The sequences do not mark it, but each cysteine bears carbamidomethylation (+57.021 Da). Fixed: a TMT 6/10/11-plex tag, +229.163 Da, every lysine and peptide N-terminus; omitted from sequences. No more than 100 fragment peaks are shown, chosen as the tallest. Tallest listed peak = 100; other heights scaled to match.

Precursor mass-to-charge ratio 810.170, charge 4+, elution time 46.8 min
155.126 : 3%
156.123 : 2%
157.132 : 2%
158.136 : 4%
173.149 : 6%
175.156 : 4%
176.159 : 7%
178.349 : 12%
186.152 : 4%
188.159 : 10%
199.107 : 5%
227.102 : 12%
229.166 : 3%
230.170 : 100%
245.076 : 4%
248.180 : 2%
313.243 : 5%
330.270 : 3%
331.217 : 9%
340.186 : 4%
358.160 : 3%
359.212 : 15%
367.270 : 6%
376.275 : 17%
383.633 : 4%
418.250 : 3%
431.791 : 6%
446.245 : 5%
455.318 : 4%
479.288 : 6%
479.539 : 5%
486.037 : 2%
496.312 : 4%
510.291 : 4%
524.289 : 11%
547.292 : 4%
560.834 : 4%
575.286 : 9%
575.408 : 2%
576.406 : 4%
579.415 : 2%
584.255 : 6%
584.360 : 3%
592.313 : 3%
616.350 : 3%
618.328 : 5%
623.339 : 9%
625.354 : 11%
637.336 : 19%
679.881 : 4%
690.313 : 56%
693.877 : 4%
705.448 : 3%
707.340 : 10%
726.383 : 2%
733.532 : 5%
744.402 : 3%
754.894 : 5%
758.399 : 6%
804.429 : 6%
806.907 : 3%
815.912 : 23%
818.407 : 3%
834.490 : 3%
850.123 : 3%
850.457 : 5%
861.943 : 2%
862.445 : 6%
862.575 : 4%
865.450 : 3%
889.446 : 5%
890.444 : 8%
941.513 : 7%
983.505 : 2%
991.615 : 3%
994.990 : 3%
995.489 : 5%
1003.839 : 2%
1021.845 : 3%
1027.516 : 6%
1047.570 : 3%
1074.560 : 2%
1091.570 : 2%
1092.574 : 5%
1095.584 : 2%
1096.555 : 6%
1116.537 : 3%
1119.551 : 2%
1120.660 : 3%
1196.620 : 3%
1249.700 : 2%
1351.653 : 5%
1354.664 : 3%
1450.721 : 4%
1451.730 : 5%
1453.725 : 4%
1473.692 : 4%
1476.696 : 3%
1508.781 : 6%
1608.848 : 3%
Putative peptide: ESEDKPEIEDVGSDEEEEKK
Certainty: secure
Chemical formula: C126[13C]16H229N27[15N]4O53 | Source protein: Heat shock protein HSP 90-alpha (HSP90AA1, P07900) | Residues: 251-270 | Protein's organism: Homo sapiens | Observed mass: 3236.651 Da
Peak assignments: 376.275 is y1, 733.532 is y2, 367.270 is y2^2+, 862.575 is y3, 431.791 is y3^2+, 991.615 is y4, 496.312 is y4^2+, 1120.660 is y5, 560.834 is y5^2+, 1249.700 is y6, 625.354 is y6^2+, 726.383 is y8^2+, 1508.781 is y9, 754.894 is y9^2+, 804.429 is y10^2+, 861.943 is y11^2+, 850.123 is y16^3+, 359.212 is b1, 446.245 is b2, 575.286 is b3, 690.313 is b4, 1047.570 is b5, 524.289 is b5^2+, 637.336 is b7^2+, 693.877 is b8^2+, 758.399 is b9^2+, 815.912 is b10^2+, 865.450 is b11^2+, 994.990 is b14^2+, 616.350 is y6-H2O^2+, 806.907 is b10-H2O^2+, 418.250 is a2, 547.292 is a3, 199.107 is int. PE-CO, 227.102 is int. PE, 245.076 is int. ED, 340.186 is int. PEI, 358.160 is int. IED, 455.318 is int. KP, 584.255 is int. PEIED, 584.360 is int. KPE, 230.170 is tag ion, 850.457 is y16^3+ isotope, 995.489 is b14^2+ isotope

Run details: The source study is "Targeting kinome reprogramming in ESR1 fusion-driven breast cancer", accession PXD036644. The study's record names Homo sapiens and Mus musculus. The study profiles proteome, phosphoproteome and enriched kinome of estrogen receptor-positive breast cancer patient-derived xenograft tumors, including ESR1 fusion-driven models, to find kinase reprogramming that could be targeted. Tumors were compared in multiplexed TMT experiments with deep fractionation and by targeted kinobead assays. Experimental condition: material: patient-derived xenograft tumor; clinical group: ER-positive breast cancer; fraction: 04. Digestion enzyme: trypsin. Fragmentation was carried out by HCD, with LTQ Orbitrap as the instrument.